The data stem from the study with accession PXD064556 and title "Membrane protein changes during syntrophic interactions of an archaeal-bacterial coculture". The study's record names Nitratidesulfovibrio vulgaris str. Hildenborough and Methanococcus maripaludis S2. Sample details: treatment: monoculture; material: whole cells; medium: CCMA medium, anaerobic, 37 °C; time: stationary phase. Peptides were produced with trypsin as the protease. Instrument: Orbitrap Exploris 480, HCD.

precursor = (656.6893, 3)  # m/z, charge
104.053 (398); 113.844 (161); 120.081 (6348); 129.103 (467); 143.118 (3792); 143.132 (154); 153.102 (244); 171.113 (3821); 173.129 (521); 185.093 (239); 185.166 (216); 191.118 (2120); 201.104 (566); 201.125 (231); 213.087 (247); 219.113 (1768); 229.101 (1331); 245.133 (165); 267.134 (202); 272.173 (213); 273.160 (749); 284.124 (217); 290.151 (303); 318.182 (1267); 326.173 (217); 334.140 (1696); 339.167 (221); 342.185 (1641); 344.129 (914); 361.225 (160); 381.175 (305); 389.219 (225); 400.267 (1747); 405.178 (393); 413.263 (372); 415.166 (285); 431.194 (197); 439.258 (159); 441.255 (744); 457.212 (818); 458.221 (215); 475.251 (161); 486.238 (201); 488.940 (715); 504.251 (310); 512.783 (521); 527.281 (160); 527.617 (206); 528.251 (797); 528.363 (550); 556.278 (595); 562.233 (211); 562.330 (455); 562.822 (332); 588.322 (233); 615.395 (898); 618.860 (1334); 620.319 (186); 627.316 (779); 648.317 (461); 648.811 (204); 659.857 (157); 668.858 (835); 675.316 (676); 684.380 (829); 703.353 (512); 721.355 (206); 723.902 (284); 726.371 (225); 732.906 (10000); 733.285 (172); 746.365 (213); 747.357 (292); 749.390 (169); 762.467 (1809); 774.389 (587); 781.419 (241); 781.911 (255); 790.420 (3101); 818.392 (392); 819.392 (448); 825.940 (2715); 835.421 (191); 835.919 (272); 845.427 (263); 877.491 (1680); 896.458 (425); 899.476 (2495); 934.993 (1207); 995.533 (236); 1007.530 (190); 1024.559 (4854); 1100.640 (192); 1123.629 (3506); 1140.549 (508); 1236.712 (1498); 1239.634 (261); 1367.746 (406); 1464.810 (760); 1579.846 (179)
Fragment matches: 400.267 (y3) | 528.363 (y4) | 615.395 (y5) | 762.467 (y6) | 877.491 (y7) | 1024.559 (y8) | 512.783 (y8^2) | 1123.629 (y9) | 1236.712 (y10) | 618.860 (y10^2) | 1367.746 (y11) | 684.380 (y11^2) | 1464.810 (y12) | 732.906 (y12^2) | 1579.846 (y13) | 790.420 (y13^2) | 825.940 (y14^2) | 899.476 (y15^2) | 934.993 (y16^2) | 171.113 (b2) | 318.182 (b3) | 389.219 (b4) | 504.251 (b5) | 845.427 (b8) | 129.103 (y1-H2O) | 1007.530 (y8-NH3) | 723.902 (y12-H2O^2) | 781.419 (y13-H2O^2) | 781.911 (y13-NH3^2) | 153.102 (b2-H2O) | 486.238 (b5-H2O) | 143.118 (a2) | 361.225 (a4) | 185.093 (int(DP-CO)) | 191.118 (int(AF-CO)) | 201.104 (int(PM-CO)) | 213.087 (int(DP)) | 219.113 (int(AF)) | 229.101 (int(PM)) | 245.133 (int(ML)) | 284.124 (int(ADP)) | 290.151 (int(AFA)) | 334.140 (int(FAD)) | 342.185 (int(PML)) | 344.129 (int(DPM)) | 405.178 (int(AFAD)) | 415.166 (int(ADPM)) | 431.194 (int(FADP)) | 441.255 (int(PMLV)) | 457.212 (int(DPML)) | 588.322 (int(PMLVF)) | 703.353 (int(PMLVFD)) | 104.053 (imm M) | 120.081 (imm F)
First choice: VAFADPMLVFDFSKPRK
Certainty: confident
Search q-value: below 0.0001; Protein match: Methyl-coenzyme M reductase subunit alpha (mcrA, Q6LWZ5); Observed mass: 1967.046 Da; Stretches of unproven order: P15-K17